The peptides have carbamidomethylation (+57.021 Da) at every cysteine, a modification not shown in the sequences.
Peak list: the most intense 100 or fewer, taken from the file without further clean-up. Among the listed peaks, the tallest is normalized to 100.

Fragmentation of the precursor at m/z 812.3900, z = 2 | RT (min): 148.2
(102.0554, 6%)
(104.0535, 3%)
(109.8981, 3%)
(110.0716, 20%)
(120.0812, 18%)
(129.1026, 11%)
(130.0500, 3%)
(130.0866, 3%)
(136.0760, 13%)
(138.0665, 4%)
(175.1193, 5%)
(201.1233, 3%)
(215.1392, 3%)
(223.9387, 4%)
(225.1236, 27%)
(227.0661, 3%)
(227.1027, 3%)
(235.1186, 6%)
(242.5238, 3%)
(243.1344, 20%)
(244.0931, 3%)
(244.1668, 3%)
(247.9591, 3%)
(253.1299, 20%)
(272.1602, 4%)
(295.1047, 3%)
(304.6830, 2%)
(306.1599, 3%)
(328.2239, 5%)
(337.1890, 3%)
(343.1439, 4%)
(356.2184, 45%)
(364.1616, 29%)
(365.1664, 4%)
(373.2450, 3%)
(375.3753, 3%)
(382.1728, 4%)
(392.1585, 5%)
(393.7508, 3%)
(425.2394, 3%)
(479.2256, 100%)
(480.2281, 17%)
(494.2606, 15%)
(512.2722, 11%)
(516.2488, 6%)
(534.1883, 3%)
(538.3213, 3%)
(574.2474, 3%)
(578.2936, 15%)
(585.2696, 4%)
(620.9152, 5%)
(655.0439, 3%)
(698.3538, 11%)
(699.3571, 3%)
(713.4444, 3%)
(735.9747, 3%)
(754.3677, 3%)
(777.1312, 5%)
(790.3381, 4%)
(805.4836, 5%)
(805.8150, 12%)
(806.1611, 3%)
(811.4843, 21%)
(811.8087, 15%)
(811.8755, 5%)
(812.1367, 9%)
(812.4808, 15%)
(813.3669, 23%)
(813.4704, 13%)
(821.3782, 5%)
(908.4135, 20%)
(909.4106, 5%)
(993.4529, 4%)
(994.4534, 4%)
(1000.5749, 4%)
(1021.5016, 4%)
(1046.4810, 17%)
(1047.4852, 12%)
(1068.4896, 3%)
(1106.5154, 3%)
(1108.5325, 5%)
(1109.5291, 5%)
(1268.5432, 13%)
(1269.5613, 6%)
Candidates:
1. [+42.0106]-SLICSISNEVPEHP, 99%
PTMs: acetylation on the N-terminus
Chemical formula: C69H110N18O25S
Protein: Pre-mRNA-processing factor 19 (PRPF19, Q9UMS4)
Residues: 2-15
Residues the ladder does not order: N8-E9, H13-P14
Peak labels:
y4	479.23
b3	356.22
y3-H2O	364.16
b2-H2O	225.12
Imm-H	110.07
b2	243.13
y8	908.41
y2	253.13
b9	1046.48
y4 isotope	480.23
y5	578.29
b9 isotope	1047.49
b6-H2O	698.35
y2-H2O	235.12
a1	102.06
b4	516.25
y10	1108.53
a3	328.22
y7	821.38
y10 isotope	1109.53
y8 isotope	909.41
y3	382.17
b5-H2O	585.27
y3-H2O isotope	365.17
y9	1021.50
internal SI	201.12
b6-H2O isotope	699.36
b1	130.05
internal PE	227.10
a2	215.14
internal NE	244.09

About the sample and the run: Species: Homo sapiens. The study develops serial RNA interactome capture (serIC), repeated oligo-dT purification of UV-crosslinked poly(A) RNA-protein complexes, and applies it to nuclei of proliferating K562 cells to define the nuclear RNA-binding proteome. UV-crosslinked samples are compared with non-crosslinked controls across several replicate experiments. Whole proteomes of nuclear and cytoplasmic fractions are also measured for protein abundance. Conditions of this sample: strain: K562; material: nuclear fraction; extract: total protein; method: nanoLC-MS/MS Q Exactive Plus, data-dependent. Fragmentation: HCD.